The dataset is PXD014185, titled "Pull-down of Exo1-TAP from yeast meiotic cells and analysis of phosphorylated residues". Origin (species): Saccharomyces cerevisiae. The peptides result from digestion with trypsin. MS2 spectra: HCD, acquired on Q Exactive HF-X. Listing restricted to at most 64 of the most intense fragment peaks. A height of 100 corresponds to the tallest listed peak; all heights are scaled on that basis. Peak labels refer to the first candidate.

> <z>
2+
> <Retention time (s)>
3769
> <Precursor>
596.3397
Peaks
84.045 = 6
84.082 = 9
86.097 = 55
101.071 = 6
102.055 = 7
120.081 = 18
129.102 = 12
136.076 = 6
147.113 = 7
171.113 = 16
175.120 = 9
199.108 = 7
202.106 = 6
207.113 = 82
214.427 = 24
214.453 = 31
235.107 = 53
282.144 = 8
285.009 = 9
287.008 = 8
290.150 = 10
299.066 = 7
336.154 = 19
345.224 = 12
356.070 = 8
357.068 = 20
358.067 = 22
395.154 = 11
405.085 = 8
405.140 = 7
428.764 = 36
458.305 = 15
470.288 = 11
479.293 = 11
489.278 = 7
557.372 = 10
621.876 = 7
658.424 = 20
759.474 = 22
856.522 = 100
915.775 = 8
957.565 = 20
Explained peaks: 175.12 = y1; 345.22 = y3; 458.31 = y4; 557.37 = y5; 658.42 = y6; 759.47 = y7; 856.52 = y8; 428.76 = y8²⁺; 957.57 = y9; 479.29 = y9²⁺; 235.11 = b2; 336.15 = b3; 470.29 = y9-H2O²⁺; 207.11 = a2; 171.11 = int(IG); 199.11 = int(TP); 86.10 = immonium L/I; 120.08 = immonium F
Best candidate: SFTPTTVIGIR, very strong
Formula: C54H90N14O16; Calculated monoisotopic mass: 1190.6659 Da; Cleavages seen: 8 of 10; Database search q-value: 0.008; Source protein: 26S proteasome regulatory subunit RPN2 (RPN2, P32565); Protein positions: 752-762; Taxon: Saccharomyces cerevisiae; Precursor neutral mass: 1190.665 Da